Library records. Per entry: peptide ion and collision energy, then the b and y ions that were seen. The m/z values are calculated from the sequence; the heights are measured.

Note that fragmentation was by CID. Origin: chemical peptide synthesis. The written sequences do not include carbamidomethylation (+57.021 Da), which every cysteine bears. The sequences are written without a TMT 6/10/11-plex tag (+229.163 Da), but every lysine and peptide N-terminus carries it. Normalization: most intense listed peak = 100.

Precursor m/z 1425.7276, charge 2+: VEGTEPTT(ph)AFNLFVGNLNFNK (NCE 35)
458.2812[13] b2
490.3187[9] y2
515.3027[10] b3
616.3503[16] b4
637.3871[13] y3
745.3929[100] b5
751.4300[28] y4
754.9248[1] y11++
828.4590[3] y12++
842.4457[7] b6
864.5141[14] y5
943.4934[12] b7
954.4846[1] y14++
978.5570[14] y6
1005.0084[4] y15++
1035.5785[94] y7
1053.5348[12] y16++
1118.0560[10] y17++
1124.5074[9] b8
1134.6469[58] y8
1168.5800[12] y18++
1195.5446[4] b9
1197.0906[7] y19++
1261.6119[12] y20++
1281.7153[67] y9
1342.6129[16] b10
1394.7993[48] y10
1456.6559[9] b11
1508.8423[36] y11
1569.7399[16] b12
1655.9106[36] y12
1716.8083[22] b13
1726.9478[65] y13
1815.8767[20] b14
1872.8982[6] b15
1907.9618[3] y14
1986.9412[4] b16

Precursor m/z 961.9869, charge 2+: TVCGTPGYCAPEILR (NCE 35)
331.2179[10] b1
401.2871[7] y3
430.2863[14] b2
590.3170[13] b3
627.3824[18] y5
647.3384[15] b4
698.4196[10] y6
747.3474[3] y13++
748.3861[55] b5
858.4502[11] y7
902.4603[5] b7
1021.5135[4] y8
1065.5237[9] b8
1078.5350[6] y9
1175.5878[100] y10
1225.5543[13] b9
1276.6354[7] y11
1296.5914[22] b10
1333.6569[20] y12
1493.6875[26] y13
1522.6868[8] b12
1592.7560[13] y14
1635.7709[4] b13
1748.8549[7] b14

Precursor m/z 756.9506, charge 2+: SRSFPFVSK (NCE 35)
317.2022[6] b1
376.2757[43] y1
402.7319[1] b5++
403.7523[1] y5++
463.3078[74] y2
473.3033[28] b2
476.2661[6] b6++
477.2865[1] y6++
520.8026[1] y7++
525.8004[6] b7++
560.3354[12] b3
562.3762[27] y3
569.3163[7] b8++
598.8531[9] y8++
707.4038[39] b4
709.4446[15] y4
804.4565[3] b5
806.4974[100] y5
951.5250[16] b6
953.5658[45] y6
1040.5978[61] y7
1050.5934[39] b7
1137.6254[24] b8
1196.6989[3] y8

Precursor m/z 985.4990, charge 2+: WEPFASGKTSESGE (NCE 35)
416.2495[28] b1
545.2921[100] b2
642.3448[4] b3
681.3845[22] b8++
713.3566[4] y12++
731.9084[19] b9++
775.4244[17] b10++
789.4133[15] b4
839.9457[97] b11++
860.4504[16] b5
883.4617[30] b12++
911.9724[24] b13++
947.4824[10] b6
966.4941[4] y7
1004.5039[3] b7
1023.5156[15] y8
1110.5476[27] y9
1181.5847[18] y10
1328.6532[4] y11
1361.7618[2] b8
1425.7059[99] y12
1554.7485[15] y13
1678.8840[7] b11